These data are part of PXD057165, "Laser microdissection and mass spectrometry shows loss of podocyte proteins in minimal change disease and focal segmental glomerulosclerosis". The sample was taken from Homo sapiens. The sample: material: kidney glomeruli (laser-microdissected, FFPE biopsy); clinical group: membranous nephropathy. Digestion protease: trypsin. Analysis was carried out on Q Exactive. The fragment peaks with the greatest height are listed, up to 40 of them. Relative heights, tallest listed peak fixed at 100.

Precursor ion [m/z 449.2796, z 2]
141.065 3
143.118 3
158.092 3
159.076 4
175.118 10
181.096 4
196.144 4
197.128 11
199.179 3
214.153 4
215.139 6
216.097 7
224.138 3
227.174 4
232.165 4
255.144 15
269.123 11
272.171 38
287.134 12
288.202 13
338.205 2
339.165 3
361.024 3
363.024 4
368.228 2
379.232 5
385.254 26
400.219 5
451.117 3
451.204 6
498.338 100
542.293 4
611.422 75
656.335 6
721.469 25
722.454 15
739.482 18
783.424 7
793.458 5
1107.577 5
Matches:
#1 ASQIIIPR: very high
PTMs: none
Monoisotopic mass: 896.5444 Da
Precursor error: +0.3 ppm
Intensity explained: 73%
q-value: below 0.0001
Protein match: Integrin alpha-1 (ITGA1, P56199)
Protein positions: 410-417
Protein's organism: Homo sapiens
Precursor neutral mass: 896.545 Da
Stretches of unproven order: A1-S2
Explained peaks: 175.118 y1 +R | 272.171 y2 +P | 385.254 y3 +I | 498.338 y4 +I | 611.422 y5 +I | 739.482 y6 +Q | 159.076 b2 +AS | 287.134 b3 +Q | 400.219 b4 +I | 158.092 y1-NH3 | 255.144 y2-NH3 | 368.228 y3-NH3 | 722.454 y6-NH3 | 141.065 b2-H2O | 269.123 b3-H2O | 199.179 int. II-CO | 216.097 int. SQ | 227.174 int. II